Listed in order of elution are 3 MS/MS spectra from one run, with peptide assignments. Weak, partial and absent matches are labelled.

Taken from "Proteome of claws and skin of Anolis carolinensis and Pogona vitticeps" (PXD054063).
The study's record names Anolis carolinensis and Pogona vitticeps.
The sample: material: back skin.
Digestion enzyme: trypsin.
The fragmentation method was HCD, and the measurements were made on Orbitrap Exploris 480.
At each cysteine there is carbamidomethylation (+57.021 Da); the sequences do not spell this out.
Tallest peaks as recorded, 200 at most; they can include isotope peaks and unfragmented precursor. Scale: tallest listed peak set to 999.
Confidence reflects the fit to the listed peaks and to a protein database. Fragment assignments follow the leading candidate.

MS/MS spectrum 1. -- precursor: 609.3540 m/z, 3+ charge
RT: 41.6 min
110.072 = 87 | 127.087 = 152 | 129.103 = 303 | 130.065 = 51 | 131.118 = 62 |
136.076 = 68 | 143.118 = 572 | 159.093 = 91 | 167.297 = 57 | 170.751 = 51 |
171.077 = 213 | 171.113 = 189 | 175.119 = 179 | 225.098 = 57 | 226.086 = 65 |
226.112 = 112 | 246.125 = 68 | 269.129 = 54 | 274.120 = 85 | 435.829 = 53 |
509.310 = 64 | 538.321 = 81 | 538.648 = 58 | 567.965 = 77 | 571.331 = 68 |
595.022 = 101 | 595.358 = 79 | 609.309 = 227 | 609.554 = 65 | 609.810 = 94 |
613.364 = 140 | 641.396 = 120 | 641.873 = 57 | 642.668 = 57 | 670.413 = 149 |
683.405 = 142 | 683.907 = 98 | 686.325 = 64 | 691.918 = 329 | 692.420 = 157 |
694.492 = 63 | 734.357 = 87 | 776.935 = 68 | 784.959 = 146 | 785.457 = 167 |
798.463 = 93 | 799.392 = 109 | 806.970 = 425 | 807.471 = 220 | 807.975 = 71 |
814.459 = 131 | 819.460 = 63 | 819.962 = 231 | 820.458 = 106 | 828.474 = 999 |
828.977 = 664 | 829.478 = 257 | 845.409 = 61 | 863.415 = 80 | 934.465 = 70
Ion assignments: 143.118 is a2; 159.093 is immonium W; 171.113 is b2; 175.119 is y1; 246.125 is int SW-CO; 274.120 is int SW; 613.364 is y5; 641.396 is y10++; 683.405 is y11-NH3++; 683.907 is y11-NH3++ isotope; 691.918 is y11++; 692.420 is y11++ isotope; 784.959 is y12++; 785.457 is y12++ isotope; 819.460 is y13-H2O++; 819.962 is y13-NH3++; 820.458 is y13-NH3++ isotope; 828.474 is y13++; 828.977 is y13++ isotope; 829.478 is y13++ 2nd isotope
Possible sequences:
1. AVSWTK(carb)VNRKPVIER | outside chance, 20%
2. AVSWTKVNRK(carb)PVIER | outside chance, 15%
Same sequence; the site is what is uncertain.

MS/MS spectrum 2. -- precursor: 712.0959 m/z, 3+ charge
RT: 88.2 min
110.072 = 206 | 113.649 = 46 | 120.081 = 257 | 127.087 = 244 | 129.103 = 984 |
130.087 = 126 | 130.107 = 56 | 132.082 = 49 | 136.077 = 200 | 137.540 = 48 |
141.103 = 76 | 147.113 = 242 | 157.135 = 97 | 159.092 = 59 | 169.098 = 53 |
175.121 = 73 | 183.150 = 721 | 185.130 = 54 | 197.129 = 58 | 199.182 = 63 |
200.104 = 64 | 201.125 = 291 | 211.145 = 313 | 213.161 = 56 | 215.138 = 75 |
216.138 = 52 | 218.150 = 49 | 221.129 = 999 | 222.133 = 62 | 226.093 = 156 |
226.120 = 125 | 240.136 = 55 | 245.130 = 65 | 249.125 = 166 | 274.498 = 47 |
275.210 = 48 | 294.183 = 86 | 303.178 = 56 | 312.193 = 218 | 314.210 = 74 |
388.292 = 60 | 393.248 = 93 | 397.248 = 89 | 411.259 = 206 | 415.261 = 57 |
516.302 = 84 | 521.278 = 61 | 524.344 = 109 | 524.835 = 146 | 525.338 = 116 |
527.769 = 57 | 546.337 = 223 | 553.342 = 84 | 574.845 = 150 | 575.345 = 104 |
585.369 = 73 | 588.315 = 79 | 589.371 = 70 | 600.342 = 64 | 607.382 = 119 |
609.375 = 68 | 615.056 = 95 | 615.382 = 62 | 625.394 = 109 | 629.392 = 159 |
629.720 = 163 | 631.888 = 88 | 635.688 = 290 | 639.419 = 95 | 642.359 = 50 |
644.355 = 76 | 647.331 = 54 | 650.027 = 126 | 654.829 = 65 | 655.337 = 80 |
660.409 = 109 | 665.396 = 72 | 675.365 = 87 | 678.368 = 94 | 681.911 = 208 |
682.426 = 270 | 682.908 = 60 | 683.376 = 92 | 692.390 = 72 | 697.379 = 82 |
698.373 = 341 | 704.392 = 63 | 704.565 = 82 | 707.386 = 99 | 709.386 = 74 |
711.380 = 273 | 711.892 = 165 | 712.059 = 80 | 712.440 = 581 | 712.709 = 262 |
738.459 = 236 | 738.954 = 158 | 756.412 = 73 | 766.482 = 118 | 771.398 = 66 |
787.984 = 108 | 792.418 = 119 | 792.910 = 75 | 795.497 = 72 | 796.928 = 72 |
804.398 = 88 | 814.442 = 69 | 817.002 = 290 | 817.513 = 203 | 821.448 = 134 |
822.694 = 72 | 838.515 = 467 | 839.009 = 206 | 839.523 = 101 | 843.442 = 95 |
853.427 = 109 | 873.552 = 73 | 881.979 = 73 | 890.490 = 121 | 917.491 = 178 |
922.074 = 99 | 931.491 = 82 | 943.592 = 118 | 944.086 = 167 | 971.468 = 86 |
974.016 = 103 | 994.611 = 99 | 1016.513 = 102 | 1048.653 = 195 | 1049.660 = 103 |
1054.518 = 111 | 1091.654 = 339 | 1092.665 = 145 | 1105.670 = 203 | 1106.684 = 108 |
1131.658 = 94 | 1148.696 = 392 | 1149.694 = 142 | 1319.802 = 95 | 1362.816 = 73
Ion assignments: 120.081 is immonium F; 129.103 is y1-H2O; 130.087 is y1-NH3; 130.107 is y1-H2O isotope; 147.113 is y1; 221.129 is a2; 222.133 is a2 isotope; 249.125 is b2; 294.183 is int PIT-H2O; 312.193 is int PIT; 314.210 is int ITV; 397.248 is y4-NH3; 411.259 is int PITV; 524.344 is int PITVI; 546.337 is y10++; 574.845 is y11++; 575.345 is y11++ isotope; 585.369 is y5; 625.394 is int PITVIT; 629.392 is y18+++; 665.396 is y6-NH3; 681.911 is y13++; 682.426 is y6; 738.459 is y14++; 738.954 is y14++ isotope; 787.984 is y15++; 838.515 is y16++; 839.009 is y16++ isotope; 943.592 is y18++; 944.086 is y18++ isotope; 994.611 is y9; 1091.654 is y10; 1092.665 is y10 isotope; 1131.658 is y11-NH3; 1148.696 is y11; 1149.694 is y11 isotope; 1362.816 is y13
Possible sequences:
1. TFPITVITLGPPSKPK(carb)GPIK | probable, 85%
Formula: C101H168N24O26; Bond coverage: 11 of 19; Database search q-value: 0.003; Source protein: Titin (TTN, A0ABM5EUM0)

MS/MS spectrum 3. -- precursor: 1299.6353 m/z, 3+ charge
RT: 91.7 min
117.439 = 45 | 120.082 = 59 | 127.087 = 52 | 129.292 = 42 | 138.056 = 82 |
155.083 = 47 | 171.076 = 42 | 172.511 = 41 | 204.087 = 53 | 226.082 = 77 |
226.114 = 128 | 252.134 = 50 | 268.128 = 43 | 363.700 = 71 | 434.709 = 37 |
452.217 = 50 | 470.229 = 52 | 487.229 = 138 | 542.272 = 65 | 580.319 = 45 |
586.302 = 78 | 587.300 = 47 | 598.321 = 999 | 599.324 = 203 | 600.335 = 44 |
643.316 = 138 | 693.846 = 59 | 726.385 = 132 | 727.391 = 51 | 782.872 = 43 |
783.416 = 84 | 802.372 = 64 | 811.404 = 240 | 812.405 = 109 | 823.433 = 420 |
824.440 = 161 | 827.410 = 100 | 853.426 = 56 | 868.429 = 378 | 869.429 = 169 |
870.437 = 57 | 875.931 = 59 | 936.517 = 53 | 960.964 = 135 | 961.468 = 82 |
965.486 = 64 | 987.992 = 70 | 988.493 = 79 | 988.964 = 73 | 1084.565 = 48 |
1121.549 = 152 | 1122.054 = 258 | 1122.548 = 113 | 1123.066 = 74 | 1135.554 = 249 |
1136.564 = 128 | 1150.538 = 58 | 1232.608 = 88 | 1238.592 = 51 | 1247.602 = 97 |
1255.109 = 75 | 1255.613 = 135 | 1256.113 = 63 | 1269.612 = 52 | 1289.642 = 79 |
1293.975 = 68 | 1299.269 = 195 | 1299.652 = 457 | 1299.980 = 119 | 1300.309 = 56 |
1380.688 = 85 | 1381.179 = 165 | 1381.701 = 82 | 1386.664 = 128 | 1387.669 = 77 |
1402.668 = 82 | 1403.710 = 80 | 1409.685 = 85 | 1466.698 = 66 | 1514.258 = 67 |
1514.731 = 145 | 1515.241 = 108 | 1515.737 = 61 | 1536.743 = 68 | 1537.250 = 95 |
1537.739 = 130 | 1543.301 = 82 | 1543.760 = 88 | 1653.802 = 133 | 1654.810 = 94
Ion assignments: 120.082 is immonium F; 127.087 is int GP-CO; 155.083 is int GP; 171.076 is int P(ox)G; 252.134 is int GPP; 268.128 is int GPP(ox); 363.700 is y6++; 434.709 is b10++; 452.217 is int PPQE; 487.229 is b5; 542.272 is y9-H2O++; 580.319 is y5-H2O; 586.302 is b6; 587.300 is b6 isotope; 598.321 is y5; 599.324 is y5 isotope; 643.316 is b7; 693.846 is b16++; 726.385 is y6; 727.391 is y6 isotope; 783.416 is a9; 811.404 is b9; 812.405 is b9 isotope; 823.433 is y7; 824.440 is y7 isotope; 827.410 is b19++; 868.429 is b10; 869.429 is b10 isotope; 870.437 is b10 2nd isotope; 875.931 is b20++; 965.486 is b11; 1122.054 is b26++; 1122.548 is b26++ isotope; 1135.554 is b13; 1136.564 is b13 isotope; 1150.538 is b27++; 1232.608 is b14; 1247.602 is y24-NH3++; 1386.664 is b16; 1387.669 is b16 isotope; 1466.698 is y29++; 1653.802 is b19; 1654.810 is b19 isotope
Possible sequences:
1. GRTGDVGPAGPP(ox)GPPGPP(ox)GPPGPPSGGFDFSFMPQPPQEK | outside chance, 30%
2. GRTGDVGPAGPP(ox)GPP(ox)GPPGPPGPPSGGFDFSFMPQPPQEK | outside chance, 5%
Same sequence; the site is what is uncertain.